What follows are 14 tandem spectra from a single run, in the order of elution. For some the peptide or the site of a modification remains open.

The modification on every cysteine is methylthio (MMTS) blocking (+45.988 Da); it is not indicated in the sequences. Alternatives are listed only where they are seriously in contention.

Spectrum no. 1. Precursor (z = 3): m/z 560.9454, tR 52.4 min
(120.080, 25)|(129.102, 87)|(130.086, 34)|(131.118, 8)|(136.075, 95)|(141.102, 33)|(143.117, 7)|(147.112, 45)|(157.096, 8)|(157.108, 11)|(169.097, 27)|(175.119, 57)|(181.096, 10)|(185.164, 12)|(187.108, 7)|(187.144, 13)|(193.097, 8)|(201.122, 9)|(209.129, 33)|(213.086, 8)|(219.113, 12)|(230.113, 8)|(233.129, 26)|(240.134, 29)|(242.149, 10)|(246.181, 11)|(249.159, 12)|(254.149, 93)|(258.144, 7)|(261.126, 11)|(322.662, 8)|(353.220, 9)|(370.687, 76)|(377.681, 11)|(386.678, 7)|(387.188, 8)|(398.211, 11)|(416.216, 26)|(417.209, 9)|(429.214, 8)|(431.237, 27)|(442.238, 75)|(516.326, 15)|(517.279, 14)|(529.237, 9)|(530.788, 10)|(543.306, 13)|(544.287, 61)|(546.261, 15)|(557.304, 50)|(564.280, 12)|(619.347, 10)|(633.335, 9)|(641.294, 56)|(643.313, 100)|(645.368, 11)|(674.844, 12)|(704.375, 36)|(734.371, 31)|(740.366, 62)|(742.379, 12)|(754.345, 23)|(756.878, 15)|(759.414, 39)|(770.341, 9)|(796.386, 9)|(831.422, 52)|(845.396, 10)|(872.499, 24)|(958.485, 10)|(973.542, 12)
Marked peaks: y1 175.12, y3^2 209.13, y4 516.33, y5 645.37, y6 759.41, y7 872.50, y8 973.54, y9^2 530.79, y13^2 756.88, b2 169.10, y1-H2O 157.11, y6-NH3 742.38, y14-H2O^2 796.39, a2 141.10, int(STLN) 416.22, immonium Y 136.08
Likeliest peptide: APYSSN[Deamidated]STLNEVNKR
Match confidence: likely
Close rivals: APYSSNSTLNEVNKR selected as M+1 (long shot)
The 1 Da shift has two readings: isotope or deamidation.
Species: Saccharomyces cerevisiae

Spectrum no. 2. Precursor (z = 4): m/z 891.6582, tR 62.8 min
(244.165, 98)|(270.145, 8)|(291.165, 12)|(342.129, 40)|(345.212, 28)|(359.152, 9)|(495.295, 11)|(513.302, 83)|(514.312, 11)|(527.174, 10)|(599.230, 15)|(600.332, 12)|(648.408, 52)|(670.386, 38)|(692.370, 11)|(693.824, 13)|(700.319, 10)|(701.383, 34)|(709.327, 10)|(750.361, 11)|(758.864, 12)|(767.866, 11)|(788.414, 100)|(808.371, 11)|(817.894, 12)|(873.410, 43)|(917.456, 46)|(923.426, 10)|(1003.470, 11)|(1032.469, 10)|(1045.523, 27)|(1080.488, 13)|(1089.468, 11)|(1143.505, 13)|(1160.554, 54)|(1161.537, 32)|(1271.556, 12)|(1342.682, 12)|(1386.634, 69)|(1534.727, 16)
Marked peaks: y2 244.17, y3 345.21, y5 513.30, y6 600.33, y7 701.38, y8 788.41, y9 917.46, y10 1045.52, y11 1160.55, y13 1386.63, y13^2 693.82, b9 1003.47, b14 1534.73, b14^2 767.87, y5-H2O 495.30, y11-NH3 1143.51, b13-H2O^2 709.33, b14-H2O^2 758.86, b16-NH3^2 873.41, b20-NH3^2 1080.49, int(PAT) 270.15, int(PED) 342.13, int(PEDQE) 599.23
Likeliest peptide: SKEQAKDTDTETTVVEDANNPEDQESTSPATPK selected as M+1
Match confidence: toss-up
Close rivals: SKEQAKDTDTETTVVEDAN[Deamidated]NPEDQESTSPATPK (long shot); SKEQAKDTDTETTVVEDANN[Deamidated]PEDQESTSPATPK (long shot)

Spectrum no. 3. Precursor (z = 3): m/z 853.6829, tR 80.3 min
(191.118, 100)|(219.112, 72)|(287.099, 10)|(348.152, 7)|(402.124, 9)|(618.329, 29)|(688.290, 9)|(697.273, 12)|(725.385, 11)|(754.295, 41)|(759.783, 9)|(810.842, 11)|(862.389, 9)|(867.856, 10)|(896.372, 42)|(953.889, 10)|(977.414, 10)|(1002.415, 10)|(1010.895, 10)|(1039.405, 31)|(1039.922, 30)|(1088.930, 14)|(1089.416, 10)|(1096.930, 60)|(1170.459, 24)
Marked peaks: y5 618.33, y7 862.39, y8 977.41, y12^2 697.27, y13^2 754.30, y14^2 810.84, y15^2 867.86, y16^2 896.37, y17^2 953.89, y18^2 1010.90, y19^2 1039.41, y20^2 1096.93, y21^2 1170.46, b2 219.11, a2 191.12, int(N[Deamidated]GN) 287.10, int(N[Deamidated]GND) 402.12
Likeliest peptide: FAFN[Deamidated]GNDGNINGDEDDEDASERR selected as M+1
Match confidence: very likely
Intensity explained: 83% | Bond coverage: 13 of 22 | Species: Saccharomyces cerevisiae | Residues the ladder does not order: F1-A2, G12-D15, E17-D18, A19-R23

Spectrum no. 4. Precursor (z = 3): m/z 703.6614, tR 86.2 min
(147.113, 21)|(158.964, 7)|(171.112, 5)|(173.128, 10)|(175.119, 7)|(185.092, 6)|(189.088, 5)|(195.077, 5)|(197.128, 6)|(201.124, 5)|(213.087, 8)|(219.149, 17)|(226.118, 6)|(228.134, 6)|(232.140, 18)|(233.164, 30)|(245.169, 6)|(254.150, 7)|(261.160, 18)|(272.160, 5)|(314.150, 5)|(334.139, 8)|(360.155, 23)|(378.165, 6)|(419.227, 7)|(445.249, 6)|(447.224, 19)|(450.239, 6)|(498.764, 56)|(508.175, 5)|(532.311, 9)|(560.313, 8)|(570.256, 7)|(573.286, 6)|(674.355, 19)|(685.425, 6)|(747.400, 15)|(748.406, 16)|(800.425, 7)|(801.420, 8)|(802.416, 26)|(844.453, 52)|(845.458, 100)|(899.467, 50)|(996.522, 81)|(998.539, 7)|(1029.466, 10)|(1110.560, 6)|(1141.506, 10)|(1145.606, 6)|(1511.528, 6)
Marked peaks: y1 175.12, y2 232.14, y5 560.31, y6 674.36, y7 802.42, y8 899.47, y8^2 450.24, y9 996.52, y9^2 498.76, y10 1110.56, b3 378.17, b2-H2O 213.09, b3-H2O 360.16, int(LSA-H2O) 254.15, int(LSA) 272.16, int(FLSA) 419.23
Likeliest peptide: ETFLSASDM[Oxidation]NPPQNSQLGR selected as M+1
Match confidence: near certain
Intensity explained: 42% | Bond coverage: 9 of 18 | Species: Saccharomyces cerevisiae | Residues the ladder does not order: E1-F3, L4-M9, S15-L17

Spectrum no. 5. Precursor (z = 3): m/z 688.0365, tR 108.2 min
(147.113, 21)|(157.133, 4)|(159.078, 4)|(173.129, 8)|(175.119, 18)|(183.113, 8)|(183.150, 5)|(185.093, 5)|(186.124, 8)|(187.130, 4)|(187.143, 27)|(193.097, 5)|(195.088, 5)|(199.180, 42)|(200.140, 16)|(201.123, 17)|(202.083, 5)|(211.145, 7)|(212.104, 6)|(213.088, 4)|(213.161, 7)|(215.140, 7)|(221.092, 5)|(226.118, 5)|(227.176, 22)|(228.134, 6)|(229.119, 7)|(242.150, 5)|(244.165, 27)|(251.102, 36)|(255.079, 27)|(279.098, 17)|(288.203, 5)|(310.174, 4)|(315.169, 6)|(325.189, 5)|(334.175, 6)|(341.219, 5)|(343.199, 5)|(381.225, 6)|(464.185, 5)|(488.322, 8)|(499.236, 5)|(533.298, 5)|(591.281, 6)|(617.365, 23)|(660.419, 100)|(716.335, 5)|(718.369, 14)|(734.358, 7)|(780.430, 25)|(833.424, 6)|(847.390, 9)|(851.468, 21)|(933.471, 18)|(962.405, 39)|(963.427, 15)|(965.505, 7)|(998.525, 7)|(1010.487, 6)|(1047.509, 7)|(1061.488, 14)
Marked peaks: y1 175.12, y2 288.20, y4 488.32, y5 617.37, y6 780.43, y7 851.47, y8 965.51, b2 227.18, b3 341.22, a2 199.18
Likeliest peptide: LLNLKN[Deamidated]GQNTNAYETVLR
Match confidence: likely
Close rivals: LLNLKNGQN[Deamidated]TNAYETVLR (long shot)

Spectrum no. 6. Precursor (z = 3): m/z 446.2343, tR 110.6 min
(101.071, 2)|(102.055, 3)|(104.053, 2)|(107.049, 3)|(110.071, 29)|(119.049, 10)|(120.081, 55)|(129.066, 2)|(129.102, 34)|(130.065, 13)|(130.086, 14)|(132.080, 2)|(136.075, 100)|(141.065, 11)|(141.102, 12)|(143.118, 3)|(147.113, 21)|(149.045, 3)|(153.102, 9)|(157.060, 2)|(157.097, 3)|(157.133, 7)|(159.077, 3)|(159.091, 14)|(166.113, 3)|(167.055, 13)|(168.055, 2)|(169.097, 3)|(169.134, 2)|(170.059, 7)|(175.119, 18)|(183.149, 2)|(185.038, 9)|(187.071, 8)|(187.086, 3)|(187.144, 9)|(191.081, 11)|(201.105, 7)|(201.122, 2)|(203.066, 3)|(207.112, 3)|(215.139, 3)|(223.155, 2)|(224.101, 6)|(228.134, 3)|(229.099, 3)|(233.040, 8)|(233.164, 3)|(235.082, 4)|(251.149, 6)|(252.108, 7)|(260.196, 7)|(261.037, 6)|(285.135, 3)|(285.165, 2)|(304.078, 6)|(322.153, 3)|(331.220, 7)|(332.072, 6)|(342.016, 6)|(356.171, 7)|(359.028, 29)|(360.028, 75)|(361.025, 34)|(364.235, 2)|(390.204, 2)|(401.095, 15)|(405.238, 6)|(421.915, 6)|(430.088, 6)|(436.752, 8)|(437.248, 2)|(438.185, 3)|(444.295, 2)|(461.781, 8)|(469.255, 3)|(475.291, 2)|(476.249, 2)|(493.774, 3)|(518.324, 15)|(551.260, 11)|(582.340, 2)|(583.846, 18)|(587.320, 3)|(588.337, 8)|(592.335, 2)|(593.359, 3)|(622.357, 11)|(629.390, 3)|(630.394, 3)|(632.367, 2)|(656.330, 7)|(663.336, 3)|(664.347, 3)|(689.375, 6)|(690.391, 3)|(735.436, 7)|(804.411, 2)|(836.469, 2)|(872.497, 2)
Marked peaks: y1 147.11, y2 260.20, y4 475.29, y5 622.36, y6 735.44, y7 872.50, y7^2 436.75, y8^2 493.77, y1-H2O 129.10, y1-NH3 130.09, a2 322.15, int(WNH) 438.19, int(LFTN) 476.25, immonium H 110.07, immonium F 120.08, immonium Y 136.08, immonium W 159.09
Likeliest peptide: YWNHLFTNLK selected as M+1
Match confidence: very likely
Intensity explained: 35% | Bond coverage: 7 of 9 | Species: Saccharomyces cerevisiae | Residues the ladder does not order: Y1-W2, T7-N8

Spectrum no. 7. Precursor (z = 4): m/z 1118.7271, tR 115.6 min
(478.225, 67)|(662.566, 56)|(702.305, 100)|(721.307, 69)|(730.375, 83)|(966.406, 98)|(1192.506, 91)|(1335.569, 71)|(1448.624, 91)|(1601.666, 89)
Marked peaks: y4 478.23, y7 721.31, y10 966.41, y12 1192.51, y14^2 702.31, b10 1335.57
Likeliest peptide: KNQQNYWDEEFEEDAAQN[Deamidated]EEISATPTPNPESSAGADDTSR
Match confidence: long shot
Close rivals: KNQQNYWDEEFEEDAAQNEEISATPTPNPESSAGADDTSR selected as M+1 (long shot); KNQQNYWDEEFEEDAAQ[Deamidated]NEEISATPTPNPESSAGADDTSR (long shot)
The 1 Da shift has two readings: isotope or deamidation.

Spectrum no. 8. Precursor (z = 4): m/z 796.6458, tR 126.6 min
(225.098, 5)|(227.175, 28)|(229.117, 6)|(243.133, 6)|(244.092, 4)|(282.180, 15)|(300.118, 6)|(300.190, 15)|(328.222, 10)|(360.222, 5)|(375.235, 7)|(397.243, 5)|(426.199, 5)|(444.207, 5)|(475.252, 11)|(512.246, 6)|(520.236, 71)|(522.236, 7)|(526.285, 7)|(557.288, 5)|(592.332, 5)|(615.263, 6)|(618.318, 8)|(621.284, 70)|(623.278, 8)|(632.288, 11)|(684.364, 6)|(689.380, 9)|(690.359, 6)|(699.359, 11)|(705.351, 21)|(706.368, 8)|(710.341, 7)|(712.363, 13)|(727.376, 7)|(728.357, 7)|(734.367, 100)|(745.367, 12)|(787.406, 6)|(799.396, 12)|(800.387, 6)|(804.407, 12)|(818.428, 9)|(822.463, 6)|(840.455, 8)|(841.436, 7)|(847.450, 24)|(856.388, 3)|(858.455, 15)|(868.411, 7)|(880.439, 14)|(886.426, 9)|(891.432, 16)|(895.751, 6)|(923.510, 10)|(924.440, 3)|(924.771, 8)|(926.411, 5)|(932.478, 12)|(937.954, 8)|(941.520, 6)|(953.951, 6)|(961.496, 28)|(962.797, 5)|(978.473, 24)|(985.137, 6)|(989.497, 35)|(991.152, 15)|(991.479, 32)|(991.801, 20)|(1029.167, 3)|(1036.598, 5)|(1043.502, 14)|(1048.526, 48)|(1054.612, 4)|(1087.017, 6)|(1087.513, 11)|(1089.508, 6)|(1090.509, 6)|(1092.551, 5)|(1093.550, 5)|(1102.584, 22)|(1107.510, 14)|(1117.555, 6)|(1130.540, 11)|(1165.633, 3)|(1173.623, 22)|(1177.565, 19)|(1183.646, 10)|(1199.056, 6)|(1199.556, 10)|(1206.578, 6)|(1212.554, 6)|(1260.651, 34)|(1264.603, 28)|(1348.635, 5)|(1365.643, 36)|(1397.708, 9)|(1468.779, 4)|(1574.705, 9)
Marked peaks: y3 375.24, y5 618.32, y6 705.35, y7 818.43, y8 932.48, y9 989.50, y10 1102.58, y11 1173.62, y12 1260.65, y13 1397.71, y13^2 699.36, y17^2 880.44, y18^2 937.95, y20^2 1043.50, y21^2 1087.02, y22^2 1130.54, y23^2 1199.06, y27^3 924.44, y29^3 991.15, b3 300.19, y13-H2O^2 690.36, y15-H2O^2 799.40, b3-H2O 282.18, b19-NH3^2 953.95, b23-H2O^2 1117.56, int(LSNE) 444.21, y27^3 M+1 924.77, y29^3 M+1 991.48, y21^2 M+1 1087.51, y23^2 M+1 1199.56
Likeliest peptide: VLSLSSSLHSSPNN[Deamidated]SGFAHSALGNLSNESLR
Match confidence: very likely
Close rivals: VLSLSSSLHSSPN[Deamidated]NSGFAHSALGNLSNESLR (long shot)
Positional isomers that this scan does not fully resolve.
Error: -1.6 ppm | Intensity explained: 30% | Bond coverage: 19 of 30 | Species: Saccharomyces cerevisiae | Residues the ladder does not order: V1-L2, S5-L8, P12-N13, S15-A18, N27-E28, S29-R31

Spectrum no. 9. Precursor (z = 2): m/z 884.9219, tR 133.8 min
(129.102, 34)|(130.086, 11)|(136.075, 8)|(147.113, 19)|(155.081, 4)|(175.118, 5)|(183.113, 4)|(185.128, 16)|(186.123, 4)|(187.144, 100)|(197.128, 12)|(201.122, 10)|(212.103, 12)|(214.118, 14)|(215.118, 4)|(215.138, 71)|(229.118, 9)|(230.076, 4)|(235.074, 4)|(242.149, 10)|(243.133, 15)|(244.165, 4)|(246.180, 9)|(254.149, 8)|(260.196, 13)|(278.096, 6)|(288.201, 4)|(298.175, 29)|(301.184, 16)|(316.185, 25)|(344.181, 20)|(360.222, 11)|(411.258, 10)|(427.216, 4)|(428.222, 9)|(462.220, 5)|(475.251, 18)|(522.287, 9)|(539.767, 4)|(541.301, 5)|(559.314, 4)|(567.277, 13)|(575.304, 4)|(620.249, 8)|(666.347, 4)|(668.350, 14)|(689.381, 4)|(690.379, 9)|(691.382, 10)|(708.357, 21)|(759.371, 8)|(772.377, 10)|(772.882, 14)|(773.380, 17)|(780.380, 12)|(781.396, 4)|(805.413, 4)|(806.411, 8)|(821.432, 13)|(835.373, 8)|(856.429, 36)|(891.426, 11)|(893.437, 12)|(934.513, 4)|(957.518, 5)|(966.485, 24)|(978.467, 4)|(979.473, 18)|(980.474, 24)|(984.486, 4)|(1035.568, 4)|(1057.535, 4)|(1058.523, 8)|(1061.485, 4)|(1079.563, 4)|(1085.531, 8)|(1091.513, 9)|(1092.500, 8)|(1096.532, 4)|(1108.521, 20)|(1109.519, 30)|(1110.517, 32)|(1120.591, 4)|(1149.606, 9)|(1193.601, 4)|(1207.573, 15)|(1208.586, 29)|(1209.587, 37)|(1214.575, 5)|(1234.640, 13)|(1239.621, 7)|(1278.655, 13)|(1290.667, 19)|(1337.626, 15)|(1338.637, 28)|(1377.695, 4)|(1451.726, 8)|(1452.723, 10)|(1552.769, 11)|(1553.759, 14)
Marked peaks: y1 147.11, y5 567.28, y6 666.35, y7 780.38, y9 966.49, y10 1079.56, y11 1193.60, y12 1290.67, y13 1377.70, b2 185.13, b3 242.15, y1-H2O 129.10, y1-NH3 130.09
Likeliest peptide: IAGCSPNISVNVGDFTK selected as M+1
Match confidence: very likely
Intensity explained: 13% | Bond coverage: 11 of 16 | Species: Saccharomyces cerevisiae | Residues the ladder does not order: I1-A2, S9-V10, G13-T16

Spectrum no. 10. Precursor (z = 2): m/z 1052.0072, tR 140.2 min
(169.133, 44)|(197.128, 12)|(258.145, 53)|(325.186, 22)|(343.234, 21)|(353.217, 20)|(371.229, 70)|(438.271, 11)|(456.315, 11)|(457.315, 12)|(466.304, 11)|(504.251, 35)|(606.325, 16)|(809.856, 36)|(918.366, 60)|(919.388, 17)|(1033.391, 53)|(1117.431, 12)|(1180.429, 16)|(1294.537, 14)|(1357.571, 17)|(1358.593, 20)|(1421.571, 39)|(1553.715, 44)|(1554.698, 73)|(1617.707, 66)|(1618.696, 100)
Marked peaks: y14 1618.70, y14^2 809.86, b2 258.15, b3 371.23, b3-H2O 353.22, b4-H2O 466.30, a3 343.23
Likeliest peptide: EKLLSFTDDFDLEVMDGK selected as M+1
Match confidence: toss-up

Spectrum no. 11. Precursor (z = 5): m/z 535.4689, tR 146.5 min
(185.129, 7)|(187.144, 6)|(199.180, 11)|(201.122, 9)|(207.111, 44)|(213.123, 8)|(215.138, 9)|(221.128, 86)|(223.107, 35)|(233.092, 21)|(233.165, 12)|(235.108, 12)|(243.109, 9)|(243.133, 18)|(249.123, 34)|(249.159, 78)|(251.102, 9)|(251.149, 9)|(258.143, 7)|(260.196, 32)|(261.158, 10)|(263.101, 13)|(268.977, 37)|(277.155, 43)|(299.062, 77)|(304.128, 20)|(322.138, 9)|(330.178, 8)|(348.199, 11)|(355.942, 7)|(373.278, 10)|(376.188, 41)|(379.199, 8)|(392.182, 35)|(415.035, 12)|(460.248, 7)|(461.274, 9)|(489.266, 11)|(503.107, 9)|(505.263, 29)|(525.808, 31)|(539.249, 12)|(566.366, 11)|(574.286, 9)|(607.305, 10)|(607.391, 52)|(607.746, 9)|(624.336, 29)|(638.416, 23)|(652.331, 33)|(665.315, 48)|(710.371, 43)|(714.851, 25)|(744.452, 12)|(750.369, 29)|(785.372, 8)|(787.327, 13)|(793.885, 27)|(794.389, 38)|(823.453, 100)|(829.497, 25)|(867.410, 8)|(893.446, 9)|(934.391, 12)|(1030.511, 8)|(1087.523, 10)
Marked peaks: y2 260.20, y3 373.28, y3^2 187.14, y5 607.39, y6 744.45, y7 893.45, y8 1030.51, y9 1087.52, y11^2 665.32, y12^2 714.85, y13^2 750.37, y14^2 793.89, b2 277.16, b4 505.26, b5 652.33, y14-NH3^2 785.37, a2 249.16, a5 624.34, int(SAV) 258.14, int(SAY-H2O) 304.13, int(SAY) 322.14, int(LDF) 376.19, int(YLD) 392.18, int(LDFL) 489.27, int(YLDF) 539.25, y14^2 M+1 794.39
Likeliest peptide: LYLDFLSAYSAVNQGHCHPHIIK selected as M+1
Match confidence: near certain
Intensity explained: 44% | Bond coverage: 14 of 22 | Species: Saccharomyces cerevisiae | Residues the ladder does not order: L1-Y2, L3-D4, L6-Y9, N13-Q14, P19-H20, I22-K23

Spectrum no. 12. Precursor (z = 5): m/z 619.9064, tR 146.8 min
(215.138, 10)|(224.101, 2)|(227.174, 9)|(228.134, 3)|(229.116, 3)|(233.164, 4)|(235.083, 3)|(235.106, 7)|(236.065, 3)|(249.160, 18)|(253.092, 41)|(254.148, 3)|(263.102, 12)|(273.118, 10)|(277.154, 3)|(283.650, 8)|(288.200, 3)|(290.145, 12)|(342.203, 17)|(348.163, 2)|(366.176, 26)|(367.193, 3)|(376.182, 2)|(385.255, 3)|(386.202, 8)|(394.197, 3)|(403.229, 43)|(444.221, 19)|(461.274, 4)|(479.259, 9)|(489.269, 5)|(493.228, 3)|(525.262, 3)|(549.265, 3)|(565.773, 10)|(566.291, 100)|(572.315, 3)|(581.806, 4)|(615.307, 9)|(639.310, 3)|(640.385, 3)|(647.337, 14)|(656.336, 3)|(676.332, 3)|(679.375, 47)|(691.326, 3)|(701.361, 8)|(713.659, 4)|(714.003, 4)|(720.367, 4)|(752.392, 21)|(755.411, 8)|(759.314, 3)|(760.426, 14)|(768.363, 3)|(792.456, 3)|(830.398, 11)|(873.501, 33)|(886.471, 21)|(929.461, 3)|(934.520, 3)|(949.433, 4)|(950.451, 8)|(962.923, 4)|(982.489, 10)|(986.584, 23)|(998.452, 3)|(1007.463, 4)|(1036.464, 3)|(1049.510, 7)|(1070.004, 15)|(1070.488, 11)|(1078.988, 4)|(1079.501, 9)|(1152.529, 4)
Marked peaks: y2 290.15, y3 403.23, y4 566.29, y4^2 283.65, y5 679.38, y6 792.46, b2 215.14, b4 493.23, b8 982.49, b19^2 1078.99, b20^2 1152.53, y2-NH3 273.12, y3-NH3 386.20, y4-NH3 549.27, b17-NH3^2 998.45, b19-NH3^2 1070.49, int(SFLL) 461.27
Likeliest peptide: TLYDKVFDAHVVHQDEN[Deamidated]GSFLLYIDR
Match confidence: very likely
Error: -2.6 ppm | Intensity explained: 37% | Bond coverage: 9 of 25 | Species: Saccharomyces cerevisiae | Residues the ladder does not order: T1-L2, Y3-D4, K5-D8, A9-S19, D25-R26

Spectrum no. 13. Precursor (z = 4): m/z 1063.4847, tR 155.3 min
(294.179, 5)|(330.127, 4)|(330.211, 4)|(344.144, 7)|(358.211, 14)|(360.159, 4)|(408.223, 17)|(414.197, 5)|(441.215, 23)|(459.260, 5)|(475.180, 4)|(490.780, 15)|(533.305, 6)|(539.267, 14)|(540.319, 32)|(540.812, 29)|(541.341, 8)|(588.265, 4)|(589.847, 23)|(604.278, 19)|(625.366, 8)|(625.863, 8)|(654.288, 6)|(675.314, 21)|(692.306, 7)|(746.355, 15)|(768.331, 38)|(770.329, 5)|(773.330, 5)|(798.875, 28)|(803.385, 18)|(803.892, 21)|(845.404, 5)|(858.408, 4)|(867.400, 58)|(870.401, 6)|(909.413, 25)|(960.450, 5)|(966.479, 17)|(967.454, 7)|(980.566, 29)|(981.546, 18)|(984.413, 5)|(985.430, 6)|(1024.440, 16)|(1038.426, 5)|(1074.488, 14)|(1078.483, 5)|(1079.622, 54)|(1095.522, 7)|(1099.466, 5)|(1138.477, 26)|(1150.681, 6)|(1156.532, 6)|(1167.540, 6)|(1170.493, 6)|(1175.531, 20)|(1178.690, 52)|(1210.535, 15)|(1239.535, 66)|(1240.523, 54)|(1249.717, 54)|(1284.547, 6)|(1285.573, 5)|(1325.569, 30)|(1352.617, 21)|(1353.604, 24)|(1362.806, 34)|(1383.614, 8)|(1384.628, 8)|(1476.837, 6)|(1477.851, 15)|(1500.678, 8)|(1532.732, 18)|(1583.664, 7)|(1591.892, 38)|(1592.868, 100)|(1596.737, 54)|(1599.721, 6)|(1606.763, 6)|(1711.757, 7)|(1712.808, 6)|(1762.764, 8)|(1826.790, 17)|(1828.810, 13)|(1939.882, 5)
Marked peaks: y4 408.22, y5 539.27, y6 654.29, y7 768.33, y8 867.40, y9 966.48, y10 1095.52, y11 1210.54, y12 1325.57, y23^3 870.40, b7 770.33, b9 985.43, b10 1099.47, b11 1170.49, b12 1284.55, b13 1383.61, b13^2 692.31, b18 1828.81, b22^2 1156.53, y10-NH3 1078.48, b13 M+1 1384.63
Likeliest peptide: ISESTHN[Deamidated]TNNANVTSADALIKEQEEEVDDEVVNDMFGGK
Match confidence: toss-up
Close rivals: ISESTHNTN[Deamidated]NANVTSADALIKEQEEEVDDEVVNDMFGGK (long shot); ISESTHNTNN[Deamidated]ANVTSADALIKEQEEEVDDEVVNDMFGGK (long shot)
Positional isomers that this scan does not fully resolve.
Species: Saccharomyces cerevisiae

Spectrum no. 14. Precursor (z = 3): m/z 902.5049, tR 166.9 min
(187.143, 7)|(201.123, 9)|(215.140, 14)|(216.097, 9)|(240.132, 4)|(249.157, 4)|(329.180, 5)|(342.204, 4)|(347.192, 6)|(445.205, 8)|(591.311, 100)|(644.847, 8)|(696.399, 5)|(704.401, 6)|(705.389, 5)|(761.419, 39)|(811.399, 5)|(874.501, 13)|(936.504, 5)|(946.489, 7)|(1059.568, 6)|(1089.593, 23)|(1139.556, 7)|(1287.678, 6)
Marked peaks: y3 347.19, y5 591.31, y6 704.40, y7 761.42, y8 874.50, y10 1089.59, b2 215.14, y3-H2O 329.18, a2 187.14, int(SL) 201.12, int(SQ) 216.10, int(LID) 342.20, int(PFAE) 445.21
Likeliest peptide: LTPLKDEIYSLIDISQLGIPFAEK selected as M+2
Match confidence: very likely
Intensity explained: 80% | Bond coverage: 7 of 23 | Species: Saccharomyces cerevisiae | Residues the ladder does not order: L1-T2, P3-I14, S15-Q16, P20-F21, A22-K24

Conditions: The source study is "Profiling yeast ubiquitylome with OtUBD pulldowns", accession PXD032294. Sampled organism(s): Saccharomyces cerevisiae. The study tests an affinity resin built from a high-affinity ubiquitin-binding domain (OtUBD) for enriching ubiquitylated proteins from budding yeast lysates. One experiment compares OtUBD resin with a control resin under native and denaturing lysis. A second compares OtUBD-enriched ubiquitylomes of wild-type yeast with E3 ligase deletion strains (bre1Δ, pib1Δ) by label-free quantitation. Experimental condition: material: whole cell lysate, affinity pulldown eluate; medium: YPD; time: mid-exponential phase. Cleavage enzyme: trypsin. Run on Q Exactive.